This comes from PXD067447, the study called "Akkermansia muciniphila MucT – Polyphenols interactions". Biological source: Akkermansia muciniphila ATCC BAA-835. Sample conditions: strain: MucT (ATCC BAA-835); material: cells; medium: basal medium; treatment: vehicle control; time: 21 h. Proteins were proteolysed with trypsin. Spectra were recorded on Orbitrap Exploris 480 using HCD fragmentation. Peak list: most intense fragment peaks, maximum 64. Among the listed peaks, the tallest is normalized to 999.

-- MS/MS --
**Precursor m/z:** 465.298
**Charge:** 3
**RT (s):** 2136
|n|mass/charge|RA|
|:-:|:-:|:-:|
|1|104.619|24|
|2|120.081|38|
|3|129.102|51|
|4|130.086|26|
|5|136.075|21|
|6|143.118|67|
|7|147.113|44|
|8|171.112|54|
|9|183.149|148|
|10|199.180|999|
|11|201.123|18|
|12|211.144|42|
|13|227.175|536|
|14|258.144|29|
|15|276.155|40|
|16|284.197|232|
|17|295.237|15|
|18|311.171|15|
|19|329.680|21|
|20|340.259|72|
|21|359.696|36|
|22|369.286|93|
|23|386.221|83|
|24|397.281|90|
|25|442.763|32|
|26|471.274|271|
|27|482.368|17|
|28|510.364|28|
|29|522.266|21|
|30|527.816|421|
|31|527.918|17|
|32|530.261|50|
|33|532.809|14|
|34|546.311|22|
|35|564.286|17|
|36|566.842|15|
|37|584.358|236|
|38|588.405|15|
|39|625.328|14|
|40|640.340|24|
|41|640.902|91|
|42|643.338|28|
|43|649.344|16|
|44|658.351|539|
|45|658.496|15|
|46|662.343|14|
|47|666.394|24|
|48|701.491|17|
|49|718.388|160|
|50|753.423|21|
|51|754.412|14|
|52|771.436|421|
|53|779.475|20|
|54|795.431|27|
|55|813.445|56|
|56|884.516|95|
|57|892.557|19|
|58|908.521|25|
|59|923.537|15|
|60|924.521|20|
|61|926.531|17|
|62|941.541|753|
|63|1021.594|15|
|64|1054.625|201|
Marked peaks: y1-H2O = 129.102, y1-NH3 = 130.086, internal LG-CO = 143.118, y1 = 147.113, internal LG = 171.112, internal LP-CO = 183.149, a2 = 199.180, internal LP = 211.144, b2 = 227.175, y2-H2O = 258.144, y2 = 276.155, internal LLG = 284.197, y5(2+) = 329.680, b3 = 340.259, y6(2+) = 386.221, internal LLLG = 397.281, y7(2+) = 442.763, y8(2+) = 471.274, a5 = 482.368, b5 = 510.364, y9(2+) = 527.816, y10(2+) = 584.358, y5-H2O = 640.340, y11(2+) = 640.902, y5 = 658.351, y6-H2O = 753.423, y6-NH3 = 754.412, y6 = 771.436, y7 = 884.516, y8-H2O = 923.537, y8-NH3 = 924.521, y8 = 941.541, y9 = 1054.625
Best match: ILLLGILPREEK - 99%
Mods: none | Chemical formula: C65H116N16O17 | Theoretical neutral mass: 1392.8704 Da | Bond coverage: 9 of 11 | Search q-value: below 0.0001